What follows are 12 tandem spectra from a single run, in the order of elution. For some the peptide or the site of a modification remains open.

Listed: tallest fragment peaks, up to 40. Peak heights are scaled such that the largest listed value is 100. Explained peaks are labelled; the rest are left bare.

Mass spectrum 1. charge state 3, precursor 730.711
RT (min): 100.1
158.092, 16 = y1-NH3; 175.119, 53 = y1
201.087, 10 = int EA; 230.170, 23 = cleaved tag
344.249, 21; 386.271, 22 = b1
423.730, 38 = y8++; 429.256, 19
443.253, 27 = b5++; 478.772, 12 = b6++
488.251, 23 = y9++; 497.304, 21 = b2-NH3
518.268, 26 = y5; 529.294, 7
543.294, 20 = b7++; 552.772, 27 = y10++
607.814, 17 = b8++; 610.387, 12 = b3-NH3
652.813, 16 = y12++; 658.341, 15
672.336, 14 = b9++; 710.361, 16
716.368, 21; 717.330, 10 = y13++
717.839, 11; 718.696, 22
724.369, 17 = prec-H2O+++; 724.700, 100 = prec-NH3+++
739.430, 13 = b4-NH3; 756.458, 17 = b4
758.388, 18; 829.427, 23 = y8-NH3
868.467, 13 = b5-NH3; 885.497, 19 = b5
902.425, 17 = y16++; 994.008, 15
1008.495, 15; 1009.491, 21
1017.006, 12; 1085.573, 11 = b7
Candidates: {"[+229.1629]-RQLEEAEEEATRANASR selected as M+1": "99%"}
Chemical formula: C85[13C]4H150N29[15N]O34; Explained intensity: 75%; Bonds covered: 9 of 16; Protein: Myosin-10 (MYH10, P35580)

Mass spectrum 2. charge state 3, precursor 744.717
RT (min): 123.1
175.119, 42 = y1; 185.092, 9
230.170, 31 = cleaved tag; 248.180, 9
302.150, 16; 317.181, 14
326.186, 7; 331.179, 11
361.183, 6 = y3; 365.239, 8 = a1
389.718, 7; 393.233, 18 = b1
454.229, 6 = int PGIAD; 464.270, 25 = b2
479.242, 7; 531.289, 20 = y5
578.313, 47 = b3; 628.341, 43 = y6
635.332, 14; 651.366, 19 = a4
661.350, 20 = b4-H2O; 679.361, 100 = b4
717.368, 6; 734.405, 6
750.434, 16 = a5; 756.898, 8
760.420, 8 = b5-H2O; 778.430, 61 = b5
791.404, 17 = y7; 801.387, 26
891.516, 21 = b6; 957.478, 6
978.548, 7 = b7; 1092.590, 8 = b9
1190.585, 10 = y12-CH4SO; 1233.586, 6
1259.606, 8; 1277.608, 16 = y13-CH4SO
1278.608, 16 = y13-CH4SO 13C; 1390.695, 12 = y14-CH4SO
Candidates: {"[+229.1629]-YANTVLSGGTTM[+15.9949]YPGIADR": "90%"}
Chemical formula: C94[13C]4H155N24[15N]O32S; Explained intensity: 78%; Bonds covered: 13 of 18

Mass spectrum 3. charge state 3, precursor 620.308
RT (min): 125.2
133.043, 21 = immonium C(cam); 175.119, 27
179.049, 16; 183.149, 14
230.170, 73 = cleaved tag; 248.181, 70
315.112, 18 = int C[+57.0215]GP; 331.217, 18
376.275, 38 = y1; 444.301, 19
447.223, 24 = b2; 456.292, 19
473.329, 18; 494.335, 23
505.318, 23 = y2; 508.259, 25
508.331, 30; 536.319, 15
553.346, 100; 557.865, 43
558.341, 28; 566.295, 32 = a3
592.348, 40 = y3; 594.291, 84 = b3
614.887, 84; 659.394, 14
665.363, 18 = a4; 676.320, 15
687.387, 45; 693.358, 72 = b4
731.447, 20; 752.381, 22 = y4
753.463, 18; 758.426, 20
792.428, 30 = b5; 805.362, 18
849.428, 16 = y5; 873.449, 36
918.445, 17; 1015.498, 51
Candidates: {"[+229.1629]-C[+57.0215]GFVVC[+57.0215]GPC[+57.0215]SEK[+229.1629] selected as M+1": "99%"}
Chemical formula: C73[13C]8H130N18[15N]2O23S3; Explained intensity: 39%; Bonds covered: 9 of 11; Protein: Pleckstrin homology domain-containing family F member 2 (PLEKHF2, Q9H8W4)

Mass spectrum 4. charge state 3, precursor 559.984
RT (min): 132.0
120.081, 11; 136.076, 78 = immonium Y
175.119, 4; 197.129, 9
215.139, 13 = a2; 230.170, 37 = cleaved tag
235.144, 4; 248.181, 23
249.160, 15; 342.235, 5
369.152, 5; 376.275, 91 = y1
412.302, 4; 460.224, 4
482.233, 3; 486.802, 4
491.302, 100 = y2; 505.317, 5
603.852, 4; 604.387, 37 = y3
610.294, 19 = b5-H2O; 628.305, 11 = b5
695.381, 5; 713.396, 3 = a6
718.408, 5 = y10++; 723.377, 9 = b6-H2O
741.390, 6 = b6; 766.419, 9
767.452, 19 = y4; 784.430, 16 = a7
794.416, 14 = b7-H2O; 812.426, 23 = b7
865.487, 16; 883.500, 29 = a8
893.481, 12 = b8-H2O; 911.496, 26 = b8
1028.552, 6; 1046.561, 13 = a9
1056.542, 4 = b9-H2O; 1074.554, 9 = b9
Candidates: {"ELNDRLAVYIDK[+229.1629]": "99%"}
Chemical formula: C72[13C]4H125N18[15N]O23; Explained intensity: 81%; Bonds covered: 8 of 11; Protein: Lamin-B1 (LMNB1, P20700)

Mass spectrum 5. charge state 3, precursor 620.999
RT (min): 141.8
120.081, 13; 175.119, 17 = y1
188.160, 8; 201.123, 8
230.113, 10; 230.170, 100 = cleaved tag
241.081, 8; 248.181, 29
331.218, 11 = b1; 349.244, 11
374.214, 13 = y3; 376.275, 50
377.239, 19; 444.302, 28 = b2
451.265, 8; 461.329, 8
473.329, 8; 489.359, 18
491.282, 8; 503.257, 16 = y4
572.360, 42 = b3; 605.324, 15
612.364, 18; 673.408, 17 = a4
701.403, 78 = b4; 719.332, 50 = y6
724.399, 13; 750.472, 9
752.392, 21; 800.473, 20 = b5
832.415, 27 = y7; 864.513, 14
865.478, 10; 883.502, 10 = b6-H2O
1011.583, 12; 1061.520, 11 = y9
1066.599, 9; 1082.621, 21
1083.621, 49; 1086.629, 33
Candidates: {"[+229.1629]-TLQEVTQLSQ[+0.9840]EAQR": "98%"}
Chemical formula: C75[13C]4H134N21[15N]O29; Explained intensity: 51%; Bonds covered: 10 of 13; Protein: Trifunctional enzyme subunit alpha, mitochondrial (HADHA, P40939)

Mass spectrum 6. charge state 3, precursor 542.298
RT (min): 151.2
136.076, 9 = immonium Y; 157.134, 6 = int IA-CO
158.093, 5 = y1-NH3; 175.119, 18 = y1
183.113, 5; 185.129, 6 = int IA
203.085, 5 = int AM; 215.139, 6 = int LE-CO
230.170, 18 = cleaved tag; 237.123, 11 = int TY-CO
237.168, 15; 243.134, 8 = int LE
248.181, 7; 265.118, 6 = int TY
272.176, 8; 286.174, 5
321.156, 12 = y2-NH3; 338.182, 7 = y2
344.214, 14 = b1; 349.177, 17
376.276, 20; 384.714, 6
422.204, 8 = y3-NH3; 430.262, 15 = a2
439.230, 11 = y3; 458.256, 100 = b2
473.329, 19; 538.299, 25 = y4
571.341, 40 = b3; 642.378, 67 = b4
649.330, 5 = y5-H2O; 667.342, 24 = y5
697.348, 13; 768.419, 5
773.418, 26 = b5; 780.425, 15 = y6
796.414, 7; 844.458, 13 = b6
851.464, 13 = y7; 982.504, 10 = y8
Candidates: {"[+229.1629]-NNIAMALEVTYR selected as M+1": "99%"}
Chemical formula: C68[13C]4H119N18[15N]O21S; Explained intensity: 80%; Bonds covered: 11 of 11; Protein: ATP synthase peripheral stalk subunit b, mitochondrial (ATP5PB, P24539)

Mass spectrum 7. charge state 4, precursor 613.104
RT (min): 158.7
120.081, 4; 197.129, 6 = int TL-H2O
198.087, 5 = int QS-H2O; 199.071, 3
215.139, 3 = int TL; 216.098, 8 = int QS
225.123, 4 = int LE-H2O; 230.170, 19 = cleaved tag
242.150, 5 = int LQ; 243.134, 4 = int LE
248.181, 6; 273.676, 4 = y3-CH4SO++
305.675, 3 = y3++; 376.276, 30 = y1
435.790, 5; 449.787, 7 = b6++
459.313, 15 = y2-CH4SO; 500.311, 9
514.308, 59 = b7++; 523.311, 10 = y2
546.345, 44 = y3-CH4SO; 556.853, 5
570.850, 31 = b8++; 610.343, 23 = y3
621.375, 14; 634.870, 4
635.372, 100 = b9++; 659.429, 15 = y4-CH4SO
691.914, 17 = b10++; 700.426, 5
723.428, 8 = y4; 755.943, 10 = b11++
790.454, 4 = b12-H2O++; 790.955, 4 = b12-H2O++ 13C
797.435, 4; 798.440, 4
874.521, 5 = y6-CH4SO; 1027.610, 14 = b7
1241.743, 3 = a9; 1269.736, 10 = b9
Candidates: {"[+229.1629]-RTLQGLEIELQSQLSM[+15.9949]K[+229.1629] selected as M+1": "80%", "[+229.1629]-RTIQGLEIELQSQLSM[+15.9949]K[+229.1629] selected as M+1": "15%"}

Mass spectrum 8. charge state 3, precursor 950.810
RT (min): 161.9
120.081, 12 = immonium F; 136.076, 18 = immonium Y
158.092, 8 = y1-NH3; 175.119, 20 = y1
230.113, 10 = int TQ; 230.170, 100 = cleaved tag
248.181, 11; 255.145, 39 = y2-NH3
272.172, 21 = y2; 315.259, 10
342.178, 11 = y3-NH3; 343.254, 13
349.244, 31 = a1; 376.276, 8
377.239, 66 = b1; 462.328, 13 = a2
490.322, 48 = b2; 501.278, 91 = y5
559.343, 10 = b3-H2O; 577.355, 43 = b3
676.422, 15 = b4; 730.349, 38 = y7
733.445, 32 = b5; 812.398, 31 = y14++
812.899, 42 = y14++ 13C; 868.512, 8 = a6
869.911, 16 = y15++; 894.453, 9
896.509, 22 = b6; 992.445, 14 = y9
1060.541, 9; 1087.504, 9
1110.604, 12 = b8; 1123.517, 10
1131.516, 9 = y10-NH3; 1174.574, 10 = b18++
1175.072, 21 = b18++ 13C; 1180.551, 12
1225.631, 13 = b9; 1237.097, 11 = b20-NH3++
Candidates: {"[+229.1629]-FISVGYVDDTQFVRFDNDAASPR selected as M+2": "99%"}
Chemical formula: C125[13C]4H191N32[15N]O40; Explained intensity: 90%; Bonds covered: 13 of 22; Protein: HLA class I histocompatibility antigen, alpha chain E (HLA-E, P13747)

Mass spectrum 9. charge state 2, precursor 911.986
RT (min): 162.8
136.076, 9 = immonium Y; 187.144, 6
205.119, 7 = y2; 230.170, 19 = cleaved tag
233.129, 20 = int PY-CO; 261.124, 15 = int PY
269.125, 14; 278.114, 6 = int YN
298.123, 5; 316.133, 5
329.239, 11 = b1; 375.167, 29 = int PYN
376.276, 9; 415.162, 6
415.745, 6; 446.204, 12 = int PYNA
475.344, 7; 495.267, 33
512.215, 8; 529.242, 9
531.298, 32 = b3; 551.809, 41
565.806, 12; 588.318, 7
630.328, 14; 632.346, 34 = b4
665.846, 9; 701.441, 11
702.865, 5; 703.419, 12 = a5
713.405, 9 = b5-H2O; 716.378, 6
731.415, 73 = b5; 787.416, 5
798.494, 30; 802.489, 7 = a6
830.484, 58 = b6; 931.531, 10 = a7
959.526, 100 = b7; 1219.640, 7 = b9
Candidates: {"[+229.1629]-VSDTVVEPYNATLSV": "99%"}
Chemical formula: C78[13C]4H132N17[15N]O28; Explained intensity: 65%; Bonds covered: 8 of 14

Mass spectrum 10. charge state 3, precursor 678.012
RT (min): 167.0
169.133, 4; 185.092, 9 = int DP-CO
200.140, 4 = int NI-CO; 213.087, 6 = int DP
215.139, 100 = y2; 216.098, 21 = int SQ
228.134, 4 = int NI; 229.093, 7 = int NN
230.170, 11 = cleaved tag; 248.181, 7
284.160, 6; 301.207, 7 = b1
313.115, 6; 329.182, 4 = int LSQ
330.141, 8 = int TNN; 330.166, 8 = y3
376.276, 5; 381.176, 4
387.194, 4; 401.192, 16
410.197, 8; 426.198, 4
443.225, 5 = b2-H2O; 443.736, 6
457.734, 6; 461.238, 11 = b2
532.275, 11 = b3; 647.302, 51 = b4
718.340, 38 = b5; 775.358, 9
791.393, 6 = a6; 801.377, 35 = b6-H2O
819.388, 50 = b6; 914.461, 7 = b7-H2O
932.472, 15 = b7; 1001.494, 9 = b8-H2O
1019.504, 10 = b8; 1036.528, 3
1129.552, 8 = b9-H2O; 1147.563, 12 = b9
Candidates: {"[+229.1629]-AC[+57.0215]ADATLSQITNNIDPV": "99%"}
Chemical formula: C82[13C]4H143N22[15N]O31S; Explained intensity: 84%; Bonds covered: 11 of 16; Protein: Guanine nucleotide-binding protein G(I)/G(S)/G(T) subunit beta-1 (GNB1, P62873)

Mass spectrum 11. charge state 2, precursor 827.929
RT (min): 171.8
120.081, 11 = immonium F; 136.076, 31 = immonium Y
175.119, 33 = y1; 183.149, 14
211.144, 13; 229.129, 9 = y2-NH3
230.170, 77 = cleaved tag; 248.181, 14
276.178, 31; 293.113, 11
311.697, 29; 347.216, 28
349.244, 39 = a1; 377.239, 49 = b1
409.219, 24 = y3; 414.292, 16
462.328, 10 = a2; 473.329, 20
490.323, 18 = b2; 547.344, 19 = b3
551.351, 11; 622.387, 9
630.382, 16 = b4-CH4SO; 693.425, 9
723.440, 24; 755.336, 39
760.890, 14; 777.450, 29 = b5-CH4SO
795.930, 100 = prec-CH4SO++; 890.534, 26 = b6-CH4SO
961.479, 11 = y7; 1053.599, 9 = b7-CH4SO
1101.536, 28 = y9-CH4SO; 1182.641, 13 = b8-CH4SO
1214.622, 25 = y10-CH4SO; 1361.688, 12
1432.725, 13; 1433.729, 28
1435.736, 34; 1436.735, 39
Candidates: {"[+229.1629]-FLGM[+15.9949]FLYEYAR": "99%"}
Chemical formula: C77[13C]4H116N15[15N]O19S; Explained intensity: 59%; Bonds covered: 6 of 10; Protein: Albumin (ALB, P02768)

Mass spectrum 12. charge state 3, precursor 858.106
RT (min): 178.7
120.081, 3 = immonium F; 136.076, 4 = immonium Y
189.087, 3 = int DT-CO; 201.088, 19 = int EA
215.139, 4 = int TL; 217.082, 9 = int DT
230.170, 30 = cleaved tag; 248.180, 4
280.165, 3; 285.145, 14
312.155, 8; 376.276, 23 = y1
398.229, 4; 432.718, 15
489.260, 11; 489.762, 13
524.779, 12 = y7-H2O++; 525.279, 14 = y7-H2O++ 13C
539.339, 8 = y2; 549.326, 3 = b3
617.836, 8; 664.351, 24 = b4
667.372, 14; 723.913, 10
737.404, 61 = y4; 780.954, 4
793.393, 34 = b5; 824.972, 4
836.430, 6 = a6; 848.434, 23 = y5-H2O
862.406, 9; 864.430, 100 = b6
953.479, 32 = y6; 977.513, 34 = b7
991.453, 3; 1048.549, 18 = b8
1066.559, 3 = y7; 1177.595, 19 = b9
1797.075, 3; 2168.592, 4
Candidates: {"[+229.1629]-TAFDEAIAELDTLSEE[-18.0106]SYK[+229.1629]": "40%", "[+229.1629]-TAFDEAIAELDTLSEES[-18.0106]YK[+229.1629]": "30%", "[+229.1629]-TAFDEAIAELDTLSE[-18.0106]ESYK[+229.1629]": "10%", "other": "20%"}
Protein: 14-3-3 protein zeta/delta (YWHAZ, P63104)

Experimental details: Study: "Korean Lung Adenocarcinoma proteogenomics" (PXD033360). The sample was prepared from Homo sapiens. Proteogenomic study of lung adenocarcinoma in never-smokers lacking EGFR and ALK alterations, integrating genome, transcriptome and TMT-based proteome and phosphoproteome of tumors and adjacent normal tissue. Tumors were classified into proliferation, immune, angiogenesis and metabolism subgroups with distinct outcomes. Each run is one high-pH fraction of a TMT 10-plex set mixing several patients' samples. Conditions of this sample: material: lung tissue; clinical group: never-smoker lung adenocarcinoma without EGFR or ALK alteration; extract: tryptic peptides, high-pH reversed-phase fraction, global proteome; fraction: 3. Digestion enzyme: trypsin. Data were collected with HCD fragmentation on Q Exactive.